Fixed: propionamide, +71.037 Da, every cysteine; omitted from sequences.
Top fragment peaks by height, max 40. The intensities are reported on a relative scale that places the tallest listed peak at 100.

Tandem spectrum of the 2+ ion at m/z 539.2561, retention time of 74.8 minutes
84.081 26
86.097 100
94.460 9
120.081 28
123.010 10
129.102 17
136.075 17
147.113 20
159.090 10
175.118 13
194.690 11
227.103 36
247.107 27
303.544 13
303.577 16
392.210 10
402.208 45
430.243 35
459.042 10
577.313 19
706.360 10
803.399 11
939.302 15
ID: (pyro)-QYPEFPWK
Posterior probability: 0.99
Chemical formula: C55H68N10O13; Calculated mass: 1076.4967 Da; Mass error: +0.8 ppm; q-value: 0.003; Protein: Tubulin tyrosine ligase like 12 (TTLL12, Q08E58); Observed mass: 1076.498 Da; Residues whose order the peaks leave open: Q1-Y2, P6-W7
Peak assignments: 84.08 [imm(K-NH3)], 120.08 [imm(F)], 129.10 [y1-H2O], 136.08 [imm(Y)], 147.11 [y1], 159.09 [imm(W)], 227.10 [PE internal], 247.11 [a2], 402.21 [y6(2+)], 430.24 [y3], 577.31 [y4], 706.36 [y5], 803.40 [y6]

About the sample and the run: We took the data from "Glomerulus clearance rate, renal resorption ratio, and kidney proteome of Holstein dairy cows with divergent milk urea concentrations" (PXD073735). Organism(s): Bos taurus. Sample conditions: strain: German Holstein; material: kidney cortex and medulla; medium: total mixed ration, 15% crude protein. The peptides come from proteins digested with trypsin. MS used: Q Exactive HF.